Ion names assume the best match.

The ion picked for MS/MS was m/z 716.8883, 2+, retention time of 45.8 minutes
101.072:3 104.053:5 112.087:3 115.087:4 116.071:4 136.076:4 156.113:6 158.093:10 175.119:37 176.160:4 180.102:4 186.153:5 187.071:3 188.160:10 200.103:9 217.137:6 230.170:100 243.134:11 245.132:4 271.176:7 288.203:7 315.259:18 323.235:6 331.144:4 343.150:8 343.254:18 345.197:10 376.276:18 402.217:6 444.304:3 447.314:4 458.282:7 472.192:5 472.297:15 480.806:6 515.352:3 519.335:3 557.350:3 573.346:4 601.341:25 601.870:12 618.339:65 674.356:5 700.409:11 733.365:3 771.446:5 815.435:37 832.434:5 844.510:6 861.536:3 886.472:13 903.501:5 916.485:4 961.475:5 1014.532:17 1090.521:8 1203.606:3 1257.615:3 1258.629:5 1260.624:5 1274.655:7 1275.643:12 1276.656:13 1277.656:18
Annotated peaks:
y1	175.12
y2	288.20
y5	618.34
y6	733.37
y7	832.43
y8	961.48
y9	1090.52
b1	343.25
b2	472.30
b3	601.34
b4	700.41
b5	815.44
b6	886.47
b7	1014.53
y1-NH3	158.09
y2-NH3	271.18
y3-NH3	402.22
a1	315.26
a2	444.30
a3	573.35
int. DA	187.07
int. AQ	200.10
int. ML-CO	217.14
int. ML	245.13
int. AQM	331.14
imm(Q)	101.07
imm(M)	104.05
imm(R-NH3)	112.09
cleaved tag	230.17
Top candidate: (tmt)-IQ(deam)EVDAQMLR, 0.99
Modifications: a TMT 6/10/11-plex tag on the N-terminus and deamidation on Q2
Monoisotopic mass: 1431.7595 Da
Precursor mass error: +1.8 ppm
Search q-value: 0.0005
Taxon: Mus musculus
Order not fixed by the main ion series: none

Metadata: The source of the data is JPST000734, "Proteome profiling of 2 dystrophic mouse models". The sample under study is from Mus musculus. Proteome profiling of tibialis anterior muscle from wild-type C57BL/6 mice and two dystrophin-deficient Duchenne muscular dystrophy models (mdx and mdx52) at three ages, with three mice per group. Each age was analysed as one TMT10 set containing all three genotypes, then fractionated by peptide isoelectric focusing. The sample: strain: C57BL/6 background; material: tibialis anterior muscle; health: mixed: healthy and Duchenne muscular dystrophy models; multiplexed genotypes: wild type, mdx, mdx52 (3 mice each); fraction: IEF fraction 22. The digest was prepared with trypsin. Setup: Q Exactive, HCD.